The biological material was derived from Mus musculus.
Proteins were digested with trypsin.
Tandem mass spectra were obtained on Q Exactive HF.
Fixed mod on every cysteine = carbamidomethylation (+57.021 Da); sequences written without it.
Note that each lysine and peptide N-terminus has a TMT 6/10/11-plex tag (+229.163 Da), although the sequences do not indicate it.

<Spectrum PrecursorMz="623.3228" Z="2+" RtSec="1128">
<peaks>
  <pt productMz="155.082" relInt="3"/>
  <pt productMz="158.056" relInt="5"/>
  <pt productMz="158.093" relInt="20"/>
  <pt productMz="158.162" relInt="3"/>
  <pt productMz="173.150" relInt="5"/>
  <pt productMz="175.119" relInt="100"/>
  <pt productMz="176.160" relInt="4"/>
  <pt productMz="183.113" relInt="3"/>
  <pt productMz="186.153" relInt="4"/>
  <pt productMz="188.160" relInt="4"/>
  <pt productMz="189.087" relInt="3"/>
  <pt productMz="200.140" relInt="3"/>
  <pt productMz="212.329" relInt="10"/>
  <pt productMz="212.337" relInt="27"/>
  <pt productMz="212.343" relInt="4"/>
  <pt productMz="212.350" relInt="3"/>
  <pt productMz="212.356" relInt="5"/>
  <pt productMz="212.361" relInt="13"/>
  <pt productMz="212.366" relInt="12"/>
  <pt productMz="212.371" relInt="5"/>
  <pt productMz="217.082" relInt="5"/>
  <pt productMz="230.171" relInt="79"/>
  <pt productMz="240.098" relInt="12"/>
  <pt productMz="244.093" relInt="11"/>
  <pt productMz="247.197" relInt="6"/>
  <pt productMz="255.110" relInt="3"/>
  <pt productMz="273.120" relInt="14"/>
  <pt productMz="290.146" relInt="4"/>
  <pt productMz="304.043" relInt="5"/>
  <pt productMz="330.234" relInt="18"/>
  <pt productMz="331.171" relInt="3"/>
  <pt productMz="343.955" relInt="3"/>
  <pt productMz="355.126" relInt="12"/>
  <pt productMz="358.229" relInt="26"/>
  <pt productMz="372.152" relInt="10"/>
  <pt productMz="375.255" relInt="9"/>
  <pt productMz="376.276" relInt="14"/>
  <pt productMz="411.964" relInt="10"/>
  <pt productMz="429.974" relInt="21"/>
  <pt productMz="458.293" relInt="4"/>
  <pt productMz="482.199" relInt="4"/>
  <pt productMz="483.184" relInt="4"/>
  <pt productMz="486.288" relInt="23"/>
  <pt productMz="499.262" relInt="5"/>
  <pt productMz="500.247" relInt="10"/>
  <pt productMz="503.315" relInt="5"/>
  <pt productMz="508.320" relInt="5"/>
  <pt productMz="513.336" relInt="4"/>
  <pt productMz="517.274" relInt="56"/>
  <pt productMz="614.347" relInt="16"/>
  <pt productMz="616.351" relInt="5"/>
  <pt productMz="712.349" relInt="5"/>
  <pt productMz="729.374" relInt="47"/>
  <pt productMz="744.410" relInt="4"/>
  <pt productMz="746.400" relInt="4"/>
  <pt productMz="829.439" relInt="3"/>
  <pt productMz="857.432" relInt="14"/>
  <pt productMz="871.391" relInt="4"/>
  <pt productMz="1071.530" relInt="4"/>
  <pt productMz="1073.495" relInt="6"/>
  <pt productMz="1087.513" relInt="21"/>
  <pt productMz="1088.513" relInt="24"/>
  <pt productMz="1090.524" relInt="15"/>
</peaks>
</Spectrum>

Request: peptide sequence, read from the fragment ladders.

Precursor m/z = 623.3228, charge = 2+, neutral mass = 1244.631 Da.

y-ion ladder, read starting at the C-terminus, from H2O plus a proton (19.018):
y1 175.119: +156.101 = R
y2 290.146: +115.027 = D
y4 517.274: +227.128 = maybe A + R, or L/I + N, or Q + V; order not shown
From the last y ion up to MH+: 728.36 = a gap, not read here

The b ladder begins at 1.007 (a proton) and is read from the N-terminus:
b1 358.229: +357.222 = Q with the terminal +229.16
b2 486.288: +128.059 = Q
b3 614.347: +128.059 = Q
b4 729.374: +115.027 = D
b5 857.432: +128.058 = Q
b7 1071.530: +214.098 = maybe D + V; order not shown
Final b -> MH+ less water: 156.10 = R

Joining the ladders at b 857.432 and y 290.146: 99.07 = V

Match = QQQDQVDR, mass (calc.) = 1244.631 Da.

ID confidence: 0.99
Ions assigned:
m/z 175.12: y1
m/z 290.15: y2
m/z 517.27: y4
m/z 358.23: b1
m/z 486.29: b2
m/z 614.35: b3
m/z 729.37: b4
m/z 857.43: b5
m/z 1071.53: b7
m/z 158.09: y1-NH3
m/z 273.12: y2-NH3
m/z 499.26: y4-H2O
m/z 500.25: y4-NH3
m/z 871.39: y7-NH3
m/z 712.35: b4-NH3
m/z 330.23: a1
m/z 458.29: a2
m/z 829.44: a5
m/z 244.09: internal QD
m/z 372.15: internal QQD
m/z 230.17: whole tag